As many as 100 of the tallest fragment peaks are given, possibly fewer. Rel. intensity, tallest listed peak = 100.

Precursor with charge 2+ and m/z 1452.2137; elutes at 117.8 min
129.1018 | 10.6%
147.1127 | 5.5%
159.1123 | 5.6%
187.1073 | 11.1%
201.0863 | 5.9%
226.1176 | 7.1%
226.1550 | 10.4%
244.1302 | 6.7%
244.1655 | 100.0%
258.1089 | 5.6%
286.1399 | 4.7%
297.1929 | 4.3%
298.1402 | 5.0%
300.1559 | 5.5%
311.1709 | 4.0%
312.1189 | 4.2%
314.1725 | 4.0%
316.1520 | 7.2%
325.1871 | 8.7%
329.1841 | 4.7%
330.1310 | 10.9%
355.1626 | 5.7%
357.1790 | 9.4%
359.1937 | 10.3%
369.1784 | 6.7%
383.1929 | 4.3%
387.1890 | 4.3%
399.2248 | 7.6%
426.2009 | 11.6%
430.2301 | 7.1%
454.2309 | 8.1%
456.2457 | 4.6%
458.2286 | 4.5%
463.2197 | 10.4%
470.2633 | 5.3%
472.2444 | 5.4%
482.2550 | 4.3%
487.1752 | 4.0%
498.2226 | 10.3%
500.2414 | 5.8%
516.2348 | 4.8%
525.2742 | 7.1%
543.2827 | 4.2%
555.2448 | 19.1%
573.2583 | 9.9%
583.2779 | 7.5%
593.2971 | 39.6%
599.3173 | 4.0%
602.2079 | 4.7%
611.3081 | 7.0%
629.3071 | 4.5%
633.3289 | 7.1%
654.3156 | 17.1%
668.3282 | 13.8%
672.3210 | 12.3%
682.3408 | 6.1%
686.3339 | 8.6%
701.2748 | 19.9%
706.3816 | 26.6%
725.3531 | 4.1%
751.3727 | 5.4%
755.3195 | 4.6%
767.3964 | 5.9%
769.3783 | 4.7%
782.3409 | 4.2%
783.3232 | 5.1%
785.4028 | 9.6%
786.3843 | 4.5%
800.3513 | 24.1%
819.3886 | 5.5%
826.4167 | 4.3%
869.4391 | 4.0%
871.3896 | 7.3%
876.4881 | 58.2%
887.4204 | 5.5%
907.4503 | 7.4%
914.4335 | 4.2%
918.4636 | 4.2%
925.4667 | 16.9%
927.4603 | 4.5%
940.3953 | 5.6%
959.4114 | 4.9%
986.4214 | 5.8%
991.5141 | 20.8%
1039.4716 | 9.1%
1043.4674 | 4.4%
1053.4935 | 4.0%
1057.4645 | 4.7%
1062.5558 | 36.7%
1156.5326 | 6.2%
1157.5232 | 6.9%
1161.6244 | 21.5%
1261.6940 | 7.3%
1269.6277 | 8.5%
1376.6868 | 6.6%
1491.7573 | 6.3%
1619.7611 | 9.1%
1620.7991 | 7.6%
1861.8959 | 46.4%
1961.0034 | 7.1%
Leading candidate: GVSVEAELGTVGGQEDDVVADGIIYADPK
Posterior probability: 0.99
Error: +1.5 ppm
Intensity explained: 61%
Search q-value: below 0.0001
Source protein: Fructose-bisphosphate aldolase (fba, P67477)
Protein positions: 131-159
Order not fixed by the main ion series: G1-S3, V4-E5, G9-V11, G12-Q14, E15-V18, G22-I23
Identified fragments: y1 at 147.1127, y2 at 244.1655, y3 at 359.1937, y4 at 430.2301, y5 at 593.2971, y6 at 706.3816, y8 at 876.4881, y9 at 991.5141, y10 at 1062.5558, y11 at 1161.6244, y15 at 1619.7611, y18 at 1861.8959, b3 at 244.1302, b5 at 472.2444, b6 at 543.2827, b7 at 672.3210, b8 at 785.4028, y2-H2O at 226.1550, b3-H2O at 226.1176, b4-H2O at 325.1871, b5-H2O at 454.2309, b6-H2O at 525.2742, b7-H2O at 654.3156, b8-H2O at 767.3964, b10-H2O at 925.4667, a2 at 129.1018, internal-VS-CO at 159.1123, internal-VS at 187.1073, internal-EA at 201.0863, internal-QE at 258.1089, internal-VAD at 286.1399, internal-SVE-H2O at 298.1402, internal-VEA at 300.1559, internal-EAE-H2O at 312.1189, internal-AEL at 314.1725, internal-SVE at 316.1520, internal-EAE at 330.1310, internal-ADGI at 357.1790, internal-SVEA at 387.1890, internal-DGII at 399.2248, internal-IYAD at 463.2197

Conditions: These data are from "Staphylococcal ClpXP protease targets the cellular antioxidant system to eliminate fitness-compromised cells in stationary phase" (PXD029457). Organism: Staphylococcus aureus. 100 µg protein reduced (DTT), alkylated (iodoacetamide), trypsin digested, C18 cleaned; 500 ng on 50 cm PepMap C18 nanoLC, 155 min gradient; Orbitrap Fusion Lumos DDA, HCD, MS1 120k, MS2 30k. Digestion was done with trypsin. Which instrument? Orbitrap Fusion Lumos.